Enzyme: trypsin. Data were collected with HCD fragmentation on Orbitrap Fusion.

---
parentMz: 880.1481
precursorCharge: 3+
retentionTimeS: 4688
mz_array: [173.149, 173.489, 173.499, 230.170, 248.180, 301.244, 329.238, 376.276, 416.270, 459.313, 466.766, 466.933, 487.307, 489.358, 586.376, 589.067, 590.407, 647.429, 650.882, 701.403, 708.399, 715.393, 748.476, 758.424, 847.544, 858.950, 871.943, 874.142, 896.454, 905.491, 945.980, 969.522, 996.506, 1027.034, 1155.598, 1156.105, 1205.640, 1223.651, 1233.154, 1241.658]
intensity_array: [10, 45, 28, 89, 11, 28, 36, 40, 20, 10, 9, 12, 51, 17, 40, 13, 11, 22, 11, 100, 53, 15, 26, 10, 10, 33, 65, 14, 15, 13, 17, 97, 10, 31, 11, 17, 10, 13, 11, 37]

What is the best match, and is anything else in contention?
(+229.16)-VSAVN(+0.98)GAGK(+229.16)GDSC(+57.02)EVTGTIK(+229.16) (confidence 99%)

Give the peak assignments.
y1 376.276, y2 489.358, y3 590.407, y4 647.429, y5 748.476, y6 847.544, y9 1223.651, y13^2 905.491, y15^2 969.522, y16^2 1027.034, y19^2 1155.598, b1 329.238, b2 416.270, b3 487.307, b4 586.376, b5 701.403, b6 758.424, b10^2 650.882, b11^2 708.399, b14^2 896.454, b15^2 945.980, b16^2 996.506, y9-18 1205.640, a1 301.244, a3 459.313, parent-18^3 874.142, cleaved tag 230.170, y19^2 isotope 1156.105

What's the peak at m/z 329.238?
mz=329.238; ion=b1; description=the first residue (V), charge 1+

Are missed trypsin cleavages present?
Missed after K9; count 1.

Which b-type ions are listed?
b1, b2, b3, b4, b5, b6, b10, b11, b14, b15 and b16.

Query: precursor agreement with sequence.
Calculated m/z 880.1490 implies an error of -1.0 ppm.